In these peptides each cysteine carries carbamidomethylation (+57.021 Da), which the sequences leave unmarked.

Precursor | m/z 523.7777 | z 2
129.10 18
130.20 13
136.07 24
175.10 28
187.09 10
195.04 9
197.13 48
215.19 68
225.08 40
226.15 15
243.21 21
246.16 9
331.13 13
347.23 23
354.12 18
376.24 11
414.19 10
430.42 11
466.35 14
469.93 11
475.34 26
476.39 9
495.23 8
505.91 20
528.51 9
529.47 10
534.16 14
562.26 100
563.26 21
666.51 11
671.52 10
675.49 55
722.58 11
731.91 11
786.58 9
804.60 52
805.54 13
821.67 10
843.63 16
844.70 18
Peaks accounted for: y1+ = 175.10, a2+ = 215.19, b2-H2O+ = 225.08, b2+ = 243.21, y2+ = 246.16, y3+ = 347.23, y4+ = 475.34, y4+ iso1 = 476.39, y5+ = 562.26, y5+ iso1 = 563.26, y6+ = 675.49, y7+ = 804.60, y7+ iso1 = 805.54
Proposed sequence: EIELSQTAR
Confidence: 0.99
Other possibilities: none found
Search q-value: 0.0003
Source protein: Large ribosomal subunit protein bL28 (rpmB, A9W6T5)
Protein positions: 74-82
Residues whose order the peaks leave open: E1-I2

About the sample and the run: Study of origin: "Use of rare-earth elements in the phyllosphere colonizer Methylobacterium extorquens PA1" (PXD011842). The sample derives from Methylorubrum extorquens PA1. Sample conditions: strain: PA1; material: bacterial cells. Proteins were cut into peptides with trypsin. Spectra were acquired by HCD fragmentation; the instrument was Orbitrap Fusion. MS2 resolution: low (0.5 m/z tolerance).